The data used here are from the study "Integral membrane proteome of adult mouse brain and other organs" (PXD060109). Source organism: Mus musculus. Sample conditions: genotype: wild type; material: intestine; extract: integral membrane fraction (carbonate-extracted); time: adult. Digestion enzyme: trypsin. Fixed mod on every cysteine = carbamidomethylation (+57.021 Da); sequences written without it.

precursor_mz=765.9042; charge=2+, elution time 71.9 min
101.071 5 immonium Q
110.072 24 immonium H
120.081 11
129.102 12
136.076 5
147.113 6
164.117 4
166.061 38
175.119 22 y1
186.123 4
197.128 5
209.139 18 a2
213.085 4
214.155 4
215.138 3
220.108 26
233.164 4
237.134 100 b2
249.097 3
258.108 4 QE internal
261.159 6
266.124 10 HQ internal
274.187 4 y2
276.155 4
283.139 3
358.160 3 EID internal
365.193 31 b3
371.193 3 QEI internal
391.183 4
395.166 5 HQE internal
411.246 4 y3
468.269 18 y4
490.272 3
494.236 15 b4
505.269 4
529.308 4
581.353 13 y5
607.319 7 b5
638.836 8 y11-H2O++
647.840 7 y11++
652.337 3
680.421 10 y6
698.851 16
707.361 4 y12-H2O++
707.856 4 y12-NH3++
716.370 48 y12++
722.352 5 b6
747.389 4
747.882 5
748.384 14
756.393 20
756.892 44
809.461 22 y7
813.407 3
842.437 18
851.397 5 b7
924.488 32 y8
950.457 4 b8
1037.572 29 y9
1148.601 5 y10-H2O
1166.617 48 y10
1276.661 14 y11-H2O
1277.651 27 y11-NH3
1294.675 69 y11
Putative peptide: VHQEIDEVIGHVR
Certainty: near certain, 99%
Elemental formula: C66H107N21O21
Share of listed intensity explained: 69%
Bonds covered: 12 of 12
Species: Mus musculus
Order not shown by the fragments: none